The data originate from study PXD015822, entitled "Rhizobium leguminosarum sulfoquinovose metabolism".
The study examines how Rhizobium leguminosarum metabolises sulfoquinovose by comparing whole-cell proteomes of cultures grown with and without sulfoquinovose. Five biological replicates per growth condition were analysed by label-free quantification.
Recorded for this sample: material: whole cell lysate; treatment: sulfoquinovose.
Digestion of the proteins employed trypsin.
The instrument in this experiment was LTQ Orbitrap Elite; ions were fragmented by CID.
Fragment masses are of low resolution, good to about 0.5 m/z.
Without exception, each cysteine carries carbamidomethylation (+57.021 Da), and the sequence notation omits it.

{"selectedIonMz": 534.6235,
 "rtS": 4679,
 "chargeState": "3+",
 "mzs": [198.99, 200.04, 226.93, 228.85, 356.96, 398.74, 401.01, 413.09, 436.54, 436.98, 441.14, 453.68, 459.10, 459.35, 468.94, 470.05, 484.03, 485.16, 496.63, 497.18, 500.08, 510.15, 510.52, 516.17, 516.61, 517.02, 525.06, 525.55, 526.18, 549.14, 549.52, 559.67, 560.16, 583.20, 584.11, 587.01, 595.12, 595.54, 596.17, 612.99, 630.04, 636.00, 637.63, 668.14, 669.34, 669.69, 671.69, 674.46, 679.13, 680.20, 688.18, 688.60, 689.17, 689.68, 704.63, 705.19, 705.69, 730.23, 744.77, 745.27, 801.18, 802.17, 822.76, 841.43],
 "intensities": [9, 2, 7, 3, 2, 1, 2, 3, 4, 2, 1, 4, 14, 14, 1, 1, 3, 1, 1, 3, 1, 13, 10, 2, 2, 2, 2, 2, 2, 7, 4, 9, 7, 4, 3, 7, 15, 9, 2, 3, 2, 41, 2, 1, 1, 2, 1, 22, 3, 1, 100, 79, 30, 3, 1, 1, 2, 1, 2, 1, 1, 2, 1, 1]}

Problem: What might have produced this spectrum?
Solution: LIWAVFAPTAGYHR, probability 0.99

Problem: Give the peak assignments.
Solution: y9++ 510.15; y10++ 559.67; y11++ 595.12; y12++ 688.18; y12+++ 459.35; y13+++ 497.18; b3 413.09; b5 583.20; a2 198.99

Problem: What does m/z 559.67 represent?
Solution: At m/z 559.67 the ion is y10++, which denotes the last 10 residues (VFAPTAGYHR), charge 2+.

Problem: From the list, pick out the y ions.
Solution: y9, y10, y11, y12 and y13.